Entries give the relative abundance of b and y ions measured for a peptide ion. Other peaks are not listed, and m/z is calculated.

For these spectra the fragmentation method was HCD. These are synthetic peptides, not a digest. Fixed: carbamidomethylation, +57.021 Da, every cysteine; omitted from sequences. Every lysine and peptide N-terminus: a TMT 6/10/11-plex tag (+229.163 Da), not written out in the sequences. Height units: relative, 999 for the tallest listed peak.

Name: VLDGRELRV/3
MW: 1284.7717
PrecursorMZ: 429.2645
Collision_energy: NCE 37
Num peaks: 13
118.086 22 y1
274.187 43 y2
329.239 391 b1
365.222 999 y6++
385.740 65 b5++
387.271 152 y3
442.323 239 b2
450.261 87 b6++
479.277 65 y8++
506.803 65 b7++
516.314 261 y4
557.350 934 b3
614.371 43 b4

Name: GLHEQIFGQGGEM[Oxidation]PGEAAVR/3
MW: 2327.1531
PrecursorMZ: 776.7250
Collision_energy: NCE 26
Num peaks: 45
175.119 60 y1
269.171 30 b3++
274.187 30 y2
333.692 75 b4++
345.224 45 y3
350.193 60 y7++
397.722 999 b5++
400.276 30 b2
416.262 104 y4
423.711 75 y8++
454.264 805 b6++
527.798 313 b7++
537.335 89 b3
545.253 30 y11++
556.309 194 b8++
602.326 45 y6
609.283 30 y12++
620.338 313 b9++
637.793 75 y13++
648.849 194 b10++
666.377 119 b4
677.359 89 b11++
699.378 626 y7
711.328 89 y14++
741.881 313 b12++
767.870 45 y15++
794.436 149 b5
815.398 343 b13++
846.414 149 y8
907.520 209 b6
956.957 45 b16++
975.456 60 y9
992.475 30 b17++
1027.994 30 b18++
1032.478 119 y10
1054.588 119 b7
1077.528 30 b19++
1089.499 328 y11
1111.610 75 b8
1217.558 75 y12
1239.668 60 b9
1274.579 253 y13
1421.648 149 y14
1482.754 15 b12
1534.732 30 y15

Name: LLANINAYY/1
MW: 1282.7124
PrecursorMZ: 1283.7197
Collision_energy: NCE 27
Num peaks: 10
343.254 160 b1
345.145 10 y2
456.338 290 b2
527.375 350 b3
641.418 639 b4
754.502 819 b5
868.545 629 b6
939.582 999 b7
941.473 30 y8
1102.646 919 b8

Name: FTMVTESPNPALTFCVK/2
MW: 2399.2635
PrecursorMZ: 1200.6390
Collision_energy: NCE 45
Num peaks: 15
376.276 340 y1
377.239 769 b1
475.344 130 y2
478.286 999 b2
609.327 719 b3
635.375 130 y3
708.395 380 b4
782.443 80 y4
809.443 170 b5
883.491 40 y5
938.485 120 b6
996.575 20 y6
1025.517 80 b7
1164.665 20 y8
1236.613 30 b9

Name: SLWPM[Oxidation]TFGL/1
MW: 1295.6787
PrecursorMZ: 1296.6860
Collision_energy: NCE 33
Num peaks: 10
317.202 180 b1
336.192 20 y3
430.286 729 b2
616.366 999 b3
681.328 170 y6
713.418 40 b4
860.454 40 b5
867.407 30 y7
961.501 30 b6
1108.570 30 b7

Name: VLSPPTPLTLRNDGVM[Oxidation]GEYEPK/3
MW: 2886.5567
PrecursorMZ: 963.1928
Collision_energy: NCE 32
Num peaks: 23
329.239 487 b1
376.276 179 y1
442.323 487 b2
473.328 999 y2
529.355 794 b3
602.371 102 y3
702.942 51 b11++
765.434 102 y4
817.477 666 b13++
824.508 102 b6
876.943 26 y13++
895.522 51 b15++
951.498 77 y6
1032.535 51 y16++
1062.072 51 b18++
1131.586 51 y18++
1143.604 26 b19++
1180.112 359 y19++
1208.125 179 b20++
1223.628 179 y20++
1254.624 128 y9
1256.651 51 b21++
1280.170 154 y21++

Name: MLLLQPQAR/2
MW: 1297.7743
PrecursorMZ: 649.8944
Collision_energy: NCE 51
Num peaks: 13
175.119 400 y1
246.156 90 y2
361.211 889 b1
374.215 20 y3
471.267 170 y4
474.295 999 b2
587.379 669 b3
599.326 20 y5
700.463 100 b4
712.410 20 y6
825.494 20 y7
828.521 20 b5
938.578 10 y8

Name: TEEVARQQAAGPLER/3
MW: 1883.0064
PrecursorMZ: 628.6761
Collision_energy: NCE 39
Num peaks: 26
175.119 999 y1
257.653 27 y4++
304.162 54 y2
331.218 81 b1
458.258 216 b6++
460.260 135 b2
514.298 81 y4
522.288 54 b7++
571.320 216 y5
586.317 135 b8++
589.303 324 b3
598.828 27 y11++
621.836 162 b9++
642.357 189 y6
648.363 189 y12++
657.354 135 b10++
685.865 540 b11++
688.371 189 b4
712.884 108 y13++
713.394 216 y7
734.391 81 b12++
759.409 108 b5
790.933 162 b13++
841.453 135 y8
855.455 243 b14++
969.511 81 y9

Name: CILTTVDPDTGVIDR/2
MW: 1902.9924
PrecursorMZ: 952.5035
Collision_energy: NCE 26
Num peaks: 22
175.119 150 y1
390.201 90 b1
403.230 10 y3
503.285 110 b2
559.320 20 y5
616.369 120 b3
660.367 340 y6
717.417 80 b4
818.464 60 b5
872.447 999 y8
917.533 80 b6
987.474 60 y9
1032.560 889 b7
1086.543 30 y10
1187.590 40 y11
1244.639 160 b9
1288.638 80 y12
1401.722 60 y13
1402.708 40 b11
1501.777 20 b12
1514.806 40 y14
1729.888 40 b14